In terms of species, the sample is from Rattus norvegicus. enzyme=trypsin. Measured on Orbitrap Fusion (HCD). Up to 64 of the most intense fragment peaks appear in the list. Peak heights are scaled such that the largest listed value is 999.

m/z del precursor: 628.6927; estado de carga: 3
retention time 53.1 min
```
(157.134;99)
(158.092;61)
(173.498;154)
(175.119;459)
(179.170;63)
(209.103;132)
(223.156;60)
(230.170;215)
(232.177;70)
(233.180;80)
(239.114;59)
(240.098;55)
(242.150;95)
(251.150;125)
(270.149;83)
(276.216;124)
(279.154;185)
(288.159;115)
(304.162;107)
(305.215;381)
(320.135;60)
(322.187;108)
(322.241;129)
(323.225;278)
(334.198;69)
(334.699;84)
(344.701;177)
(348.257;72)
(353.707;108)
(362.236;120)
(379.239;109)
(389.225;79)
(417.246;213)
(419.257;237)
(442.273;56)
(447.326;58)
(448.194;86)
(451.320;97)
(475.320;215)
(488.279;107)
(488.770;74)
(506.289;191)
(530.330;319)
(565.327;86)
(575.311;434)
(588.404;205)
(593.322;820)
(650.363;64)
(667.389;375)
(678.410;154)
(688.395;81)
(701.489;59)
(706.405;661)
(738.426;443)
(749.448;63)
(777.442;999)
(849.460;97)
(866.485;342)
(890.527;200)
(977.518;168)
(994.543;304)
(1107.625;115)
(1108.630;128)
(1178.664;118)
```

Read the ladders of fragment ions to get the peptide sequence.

A precursor at m/z 628.6927 with charge 3+ means a neutral mass of 1883.056 Da.

y series read C-terminus first; origin at water plus a proton (19.018):
y1 175.119: +156.101 = R
y2 304.162: +129.043 = E
y3 417.246: +113.084 = L/I
y4 530.330: +113.084 = L/I
y5 667.389: +137.059 = H
y6 738.426: +71.037 = A
y7 866.485: +128.059 = Q
y8 994.543: +128.058 = Q
y9 1107.625: +113.082 = L/I
y10 1178.664: +71.039 = A
Mass difference, last y ion to MH+: 705.40 = an unread stretch

b series, read from the N-terminus, beginning at a proton (1.007):
b1 419.257: +418.250 = N with the terminal +304.21
b2 506.289: +87.032 = S
b3 593.322: +87.033 = S
b4 706.405: +113.083 = L/I
b5 777.442: +71.037 = A
b6 890.527: +113.085 = L/I

Spectrum assigned to [TMTpro]-NSSLALQQAHLLER (calc. 1883.055 Da). Telling L from I takes more than these masses.

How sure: 99%
Ion assignments: [(158.092, "y1-NH3"), (175.119, "y1"), (209.103, "int(AH)"), (223.156, "int(HL-CO)"), (242.150, "int(LQ)"), (251.150, "int(HL)"), (304.162, "y2"), (305.215, "whole tag"), (322.187, "int(AHL)"), (334.198, "y5++"), (417.246, "y3"), (419.257, "b1"), (488.279, "b2-H2O"), (488.770, "y8-H2O++"), (506.289, "b2"), (530.330, "y4"), (565.327, "a3"), (575.311, "b3-H2O"), (593.322, "b3"), (650.363, "y5-NH3"), (667.389, "y5"), (678.410, "a4"), (688.395, "b4-H2O"), (706.405, "b4"), (738.426, "y6"), (749.448, "a5"), (777.442, "b5"), (849.460, "y7-NH3"), (866.485, "y7"), (890.527, "b6"), (977.518, "y8-NH3"), (994.543, "y8"), (1107.625, "y9"), (1108.630, "y9 M+1"), (1178.664, "y10")]